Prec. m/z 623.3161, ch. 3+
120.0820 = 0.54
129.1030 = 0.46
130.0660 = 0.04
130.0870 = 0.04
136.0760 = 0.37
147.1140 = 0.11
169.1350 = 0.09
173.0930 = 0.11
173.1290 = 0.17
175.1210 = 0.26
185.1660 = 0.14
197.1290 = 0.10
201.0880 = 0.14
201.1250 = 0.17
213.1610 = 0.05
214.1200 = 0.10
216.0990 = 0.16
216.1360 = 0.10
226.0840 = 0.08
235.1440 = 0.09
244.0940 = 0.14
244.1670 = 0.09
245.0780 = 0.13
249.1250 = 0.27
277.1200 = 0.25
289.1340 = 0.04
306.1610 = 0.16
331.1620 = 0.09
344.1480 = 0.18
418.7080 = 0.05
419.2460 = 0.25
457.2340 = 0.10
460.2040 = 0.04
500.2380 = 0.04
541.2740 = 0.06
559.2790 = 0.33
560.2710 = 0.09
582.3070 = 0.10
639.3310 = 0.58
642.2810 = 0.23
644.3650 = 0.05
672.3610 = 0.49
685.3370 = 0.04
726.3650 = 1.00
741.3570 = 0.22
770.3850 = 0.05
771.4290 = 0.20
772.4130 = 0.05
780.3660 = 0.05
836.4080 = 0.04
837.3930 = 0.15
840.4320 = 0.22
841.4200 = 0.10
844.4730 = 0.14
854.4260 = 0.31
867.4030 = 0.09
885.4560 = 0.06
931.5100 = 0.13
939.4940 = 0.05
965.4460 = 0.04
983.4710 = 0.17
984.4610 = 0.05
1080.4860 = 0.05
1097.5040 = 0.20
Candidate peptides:
- SKDEVIVNEQSGYLMR (99%)
Precursor error: +6.4 ppm
Neutral mass: 1866.926 Da
Residues the ladder does not order: S1-K2
Labelled peaks:
* 726.3650 = y6
* 639.3310 = y5
* 672.3610 = b6
* 136.0760 = immonium Y
* 559.2790 = b5
* 854.4260 = y7
* 175.1210 = y1
* 419.2460 = y3
* 771.4290 = b7
* 1097.5040 = y9
* 344.1480 = int DEV
* 983.4710 = y8
* 216.0990 = int QS
* 306.1610 = y2
* 837.3930 = y7-NH3
* 185.1660 = int VI-CO
* 244.0940 = int NE
* 245.0780 = int DE
* 582.3070 = y4
* 457.2340 = int DEVI
* 214.1200 = int VN
* 216.1360 = b2
* 331.1620 = b3
* 226.0840 = int NE-H2O
* 885.4560 = b8
* 541.2740 = b5-H2O
* 213.1610 = int VI
* 1080.4860 = y9-NH3
* 644.3650 = a6
* 418.7080 = y7-H2O++
* 460.2040 = b4
* 965.4460 = y8-H2O
* 836.4080 = y7-H2O
* 289.1340 = y2-NH3

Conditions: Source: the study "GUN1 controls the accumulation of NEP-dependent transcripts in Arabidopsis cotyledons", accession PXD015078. Material from Arabidopsis thaliana was analysed. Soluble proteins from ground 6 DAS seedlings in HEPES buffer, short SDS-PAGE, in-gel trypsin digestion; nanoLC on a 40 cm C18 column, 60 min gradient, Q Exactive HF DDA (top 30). Conditions of this sample: strain: Col-0; genotype: wild type; material: seedlings (cotyledons); treatment: lincomycin; time: 6 days after sowing; extract: soluble protein fraction. Peptides were produced with trypsin as the protease.